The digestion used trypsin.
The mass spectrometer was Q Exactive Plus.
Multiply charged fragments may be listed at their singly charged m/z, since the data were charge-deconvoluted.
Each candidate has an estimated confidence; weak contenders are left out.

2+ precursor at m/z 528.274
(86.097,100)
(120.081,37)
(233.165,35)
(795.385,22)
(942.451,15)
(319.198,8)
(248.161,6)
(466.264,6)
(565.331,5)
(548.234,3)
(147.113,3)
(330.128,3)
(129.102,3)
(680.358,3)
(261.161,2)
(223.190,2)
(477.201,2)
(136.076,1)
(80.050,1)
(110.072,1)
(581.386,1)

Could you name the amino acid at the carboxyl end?
The residue is lysine (K).

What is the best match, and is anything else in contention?
IFDDVFATK (prob. 99%)

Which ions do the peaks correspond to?
| m/z | ion |
|---|---|
| 147.113 | y(1) |
| 248.161 | y(2) |
| 319.198 | y(3) |
| 466.264 | y(4) |
| 565.331 | y(5) |
| 680.358 | y(6) |
| 795.385 | y(7) |
| 942.451 | y(8) |
| 261.161 | b(2) |
| 129.102 | y(1)-H2O |
| 233.165 | a(2) |
| 330.128 | DDV internal |
| 86.097 | imm L/I |
| 120.081 | imm F |